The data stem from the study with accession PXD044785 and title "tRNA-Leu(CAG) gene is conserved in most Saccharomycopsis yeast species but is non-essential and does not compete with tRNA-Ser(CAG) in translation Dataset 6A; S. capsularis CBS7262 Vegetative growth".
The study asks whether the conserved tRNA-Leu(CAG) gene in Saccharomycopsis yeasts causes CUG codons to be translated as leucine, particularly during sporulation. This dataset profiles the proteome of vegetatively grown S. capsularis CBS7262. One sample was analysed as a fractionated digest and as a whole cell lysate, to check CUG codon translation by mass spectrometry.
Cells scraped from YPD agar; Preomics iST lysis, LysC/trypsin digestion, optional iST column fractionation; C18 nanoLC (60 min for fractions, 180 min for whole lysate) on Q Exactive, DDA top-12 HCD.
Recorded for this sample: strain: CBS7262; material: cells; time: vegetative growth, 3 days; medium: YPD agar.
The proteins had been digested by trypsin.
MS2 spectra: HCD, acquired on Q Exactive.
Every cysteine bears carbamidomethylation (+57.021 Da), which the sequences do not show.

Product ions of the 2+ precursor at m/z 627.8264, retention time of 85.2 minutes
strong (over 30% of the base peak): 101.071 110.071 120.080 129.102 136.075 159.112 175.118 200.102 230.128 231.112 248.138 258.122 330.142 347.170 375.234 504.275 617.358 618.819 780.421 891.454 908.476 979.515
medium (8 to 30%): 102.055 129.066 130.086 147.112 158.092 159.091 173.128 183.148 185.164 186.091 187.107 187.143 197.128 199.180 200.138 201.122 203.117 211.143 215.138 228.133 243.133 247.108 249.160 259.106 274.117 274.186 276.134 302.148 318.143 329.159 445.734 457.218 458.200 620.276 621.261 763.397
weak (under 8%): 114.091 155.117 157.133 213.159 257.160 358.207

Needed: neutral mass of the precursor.
It is 1253.638 Da, since (m/z − 1.00728) × 2 gives that value.

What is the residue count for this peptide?
10 residues long.

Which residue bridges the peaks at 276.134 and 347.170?
Taking the difference yields 71.036, in agreement with alanine (A), residue mass 71.037.

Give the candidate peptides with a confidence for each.
QFAQYLETVR - 99%

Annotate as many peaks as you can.
175.118	y1
274.186	y2
375.234	y3
504.275	y4
617.358	y5
780.421	y6
908.476	y7
979.515	y8
276.134	b2
347.170	b3
158.092	y1-NH3
257.160	y2-NH3
358.207	y3-NH3
763.397	y6-NH3
891.454	y7-NH3
445.734	y7-H2O 2+
258.122	b2-H2O
259.106	b2-NH3
329.159	b3-H2O
330.142	b3-NH3
457.218	b4-H2O
458.200	b4-NH3
620.276	b5-H2O
621.261	b5-NH3
101.071	a1
248.138	a2
618.819	precursor-H2O 2+
173.128	TV-CO internal
200.102	AQ internal
201.122	TV internal
215.138	LE-CO internal
243.133	LE internal
102.055	immonium E
120.080	immonium F
136.075	immonium Y